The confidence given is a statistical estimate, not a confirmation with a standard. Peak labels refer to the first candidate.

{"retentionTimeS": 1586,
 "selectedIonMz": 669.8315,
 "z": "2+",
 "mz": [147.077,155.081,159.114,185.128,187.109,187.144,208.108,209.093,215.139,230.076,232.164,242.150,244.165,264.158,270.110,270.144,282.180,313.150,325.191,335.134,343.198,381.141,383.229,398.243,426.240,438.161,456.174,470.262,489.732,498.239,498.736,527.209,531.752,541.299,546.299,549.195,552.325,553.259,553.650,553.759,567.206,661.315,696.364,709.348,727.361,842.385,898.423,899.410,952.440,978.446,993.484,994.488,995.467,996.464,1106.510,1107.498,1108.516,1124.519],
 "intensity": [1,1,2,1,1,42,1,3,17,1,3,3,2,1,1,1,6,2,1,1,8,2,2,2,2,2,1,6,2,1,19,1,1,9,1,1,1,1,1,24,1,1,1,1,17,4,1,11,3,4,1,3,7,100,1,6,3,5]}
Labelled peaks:
- 185.128: y1
- 282.180: y2
- 383.229: y3
- 470.262: y4
- 541.299: y5
- 727.361: y7
- 842.385: y8
- 899.410: y9
- 996.464: y10
- 498.736: y10 2+
- 1124.519: y11
- 215.139: b2
- 343.198: b3
- 709.348: y7-H2O
- 978.446: y10-H2O
- 489.732: y10-H2O 2+
- 1106.510: y11-H2O
- 1107.498: y11-NH3
- 553.759: y11-H2O 2+
- 325.191: b3-H2O
- 187.144: a2
- 661.315: prec-NH3 2+
- 155.081: int. PG
- 230.076: int. GDG
- 242.150: int. LQ
- 270.110: int. PGD
- 456.174: int. PGDGE
- 527.209: int. PGDGEA
Sequences that fit:
- TLQPGDGEASTPR[Label:13C(6)15N(4)]	high, 99%
Modifications: a heavy SILAC label on R13 | Chemical formula: C48[13C]6H89N13[15N]4O22 | Theoretical neutral mass: 1337.6451 Da | Protein's organism: Homo sapiens | Precursor neutral mass: 1337.648 Da

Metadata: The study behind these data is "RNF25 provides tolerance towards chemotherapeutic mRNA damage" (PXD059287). Sample origin: Homo sapiens. Sample conditions: strain: HAP1; material: cells; dose: 5 µM; time: 4 hours; extract: diGly (ubiquitin remnant) peptide enrichment. Protease for the digest: trypsin. Peptides were fragmented with HCD and the spectra were recorded on Q Exactive Plus.